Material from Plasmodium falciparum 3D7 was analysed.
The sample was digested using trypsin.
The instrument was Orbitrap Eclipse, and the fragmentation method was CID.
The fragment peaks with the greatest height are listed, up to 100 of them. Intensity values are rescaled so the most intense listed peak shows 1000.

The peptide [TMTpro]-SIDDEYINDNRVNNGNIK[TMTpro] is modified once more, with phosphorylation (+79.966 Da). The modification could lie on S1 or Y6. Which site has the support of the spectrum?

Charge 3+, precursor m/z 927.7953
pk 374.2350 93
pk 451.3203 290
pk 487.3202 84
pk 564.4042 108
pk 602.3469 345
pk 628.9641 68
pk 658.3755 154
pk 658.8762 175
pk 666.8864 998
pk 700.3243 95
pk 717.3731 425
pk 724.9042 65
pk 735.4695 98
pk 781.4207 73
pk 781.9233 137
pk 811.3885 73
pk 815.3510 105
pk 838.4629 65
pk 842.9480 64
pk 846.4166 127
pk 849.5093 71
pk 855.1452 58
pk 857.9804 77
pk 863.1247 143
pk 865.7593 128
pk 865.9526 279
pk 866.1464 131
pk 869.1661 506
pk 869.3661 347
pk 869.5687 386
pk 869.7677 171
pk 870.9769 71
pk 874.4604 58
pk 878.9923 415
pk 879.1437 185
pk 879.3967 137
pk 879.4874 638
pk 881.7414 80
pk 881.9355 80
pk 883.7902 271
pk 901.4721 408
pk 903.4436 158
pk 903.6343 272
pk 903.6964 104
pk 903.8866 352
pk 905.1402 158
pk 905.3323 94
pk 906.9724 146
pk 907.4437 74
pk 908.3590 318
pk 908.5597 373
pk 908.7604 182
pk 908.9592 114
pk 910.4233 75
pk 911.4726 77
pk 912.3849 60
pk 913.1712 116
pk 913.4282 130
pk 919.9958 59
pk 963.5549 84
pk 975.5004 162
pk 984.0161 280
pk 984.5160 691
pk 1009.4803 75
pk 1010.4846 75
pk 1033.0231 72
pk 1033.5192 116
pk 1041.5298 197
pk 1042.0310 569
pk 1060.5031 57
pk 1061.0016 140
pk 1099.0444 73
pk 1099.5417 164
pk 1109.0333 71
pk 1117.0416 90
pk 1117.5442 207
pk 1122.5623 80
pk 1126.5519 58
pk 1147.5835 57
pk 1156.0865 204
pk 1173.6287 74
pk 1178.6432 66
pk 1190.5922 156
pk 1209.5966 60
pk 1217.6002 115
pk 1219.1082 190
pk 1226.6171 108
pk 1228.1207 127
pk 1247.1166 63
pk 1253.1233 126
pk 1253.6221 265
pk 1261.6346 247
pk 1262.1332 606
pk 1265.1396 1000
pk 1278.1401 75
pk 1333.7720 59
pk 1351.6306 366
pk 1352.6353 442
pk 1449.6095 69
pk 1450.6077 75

So it is S1: [TMTpro]-S[Phospho]IDDEYINDNRVNNGNIK[TMTpro]. What is seen for b4 at 815.3510, y14^2 at 984.0161 and y15^2 at 1041.5298 fits S1 and does not fit Y6.

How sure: confident
Peak identities: y1 = 451.3203, b2-98 = 487.3202, y2 = 564.4042, b3-98 = 602.3469, y9-17^2 = 658.3755, y9-17^2+i = 658.8762, y9^2 = 666.8864, b3 = 700.3243, b4-98 = 717.3731, y4 = 735.4695, y11^2 = 781.4207, y11^2+i = 781.9233, b11-98^2 = 811.3885, b4 = 815.3510, b5-98 = 846.4166, y5 = 849.5093, y6 = 963.5549, y14-17^2 = 975.5004, y14^2 = 984.0161, b6-98 = 1009.4803, b6-98+i = 1010.4846, y15-17^2 = 1033.0231, y15-17^2+i = 1033.5192, y15^2 = 1041.5298, b16-98^2 = 1060.5031, b16-98^2+i = 1061.0016, y16^2 = 1099.0444, y16^2+i = 1099.5417, b17-98^2 = 1117.0416, b17-98^2+i = 1117.5442, b7-98 = 1122.5623, b9-98 = 1351.6306, b9-98+i = 1352.6353, b9 = 1449.6095, b9+i = 1450.6077